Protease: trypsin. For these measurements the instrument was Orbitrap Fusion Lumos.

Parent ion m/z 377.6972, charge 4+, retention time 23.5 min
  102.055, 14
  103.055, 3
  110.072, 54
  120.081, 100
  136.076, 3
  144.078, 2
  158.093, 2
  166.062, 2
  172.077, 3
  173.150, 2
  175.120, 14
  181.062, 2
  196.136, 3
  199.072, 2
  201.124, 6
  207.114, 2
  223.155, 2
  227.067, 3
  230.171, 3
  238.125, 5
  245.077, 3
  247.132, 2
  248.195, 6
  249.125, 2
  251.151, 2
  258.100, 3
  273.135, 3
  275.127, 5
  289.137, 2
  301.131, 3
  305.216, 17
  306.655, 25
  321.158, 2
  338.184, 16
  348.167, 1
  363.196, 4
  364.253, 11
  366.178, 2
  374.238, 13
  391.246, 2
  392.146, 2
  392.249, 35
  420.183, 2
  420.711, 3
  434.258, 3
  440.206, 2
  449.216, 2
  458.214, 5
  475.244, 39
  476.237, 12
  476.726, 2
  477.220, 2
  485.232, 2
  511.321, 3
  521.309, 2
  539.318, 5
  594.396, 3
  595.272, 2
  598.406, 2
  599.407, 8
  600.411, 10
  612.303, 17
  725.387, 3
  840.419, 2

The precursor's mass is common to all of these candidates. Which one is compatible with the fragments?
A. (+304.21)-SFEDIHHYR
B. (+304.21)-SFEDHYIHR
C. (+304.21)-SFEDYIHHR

A. Compare the matched b and y ions: 13 for A, 8 for B and 8 for C.

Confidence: confident
Fragment annotation: 175.120 (y1 +R), 338.184 (y2 +Y), 475.244 (y3 +H), 238.125 (y3++), 612.303 (y4 +H), 306.655 (y4++), 725.387 (y5 +I), 363.196 (y5++), 840.419 (y6 +D), 420.711 (y6++), 485.232 (y7++ +E), 392.249 (b1 +(+304.21)-S), 539.318 (b2 +F), 158.093 (y1-NH3), 321.158 (y2-NH3), 458.214 (y3-NH3), 595.272 (y4-NH3), 521.309 (b2-H2O), 364.253 (a1), 511.321 (a2), 223.155 (int. IH-CO), 227.067 (int. ED-H2O), 245.077 (int. ED), 247.132 (int. HH-CO), 251.151 (int. IH), 273.135 (int. HY-CO), 275.127 (int. HH), 301.131 (int. HY), 366.178 (int. DIH), 392.146 (int. FED), 102.055 (imm. E), 110.072 (imm. H), 120.081 (imm. F), 136.076 (imm. Y), 305.216 (cleaved tag)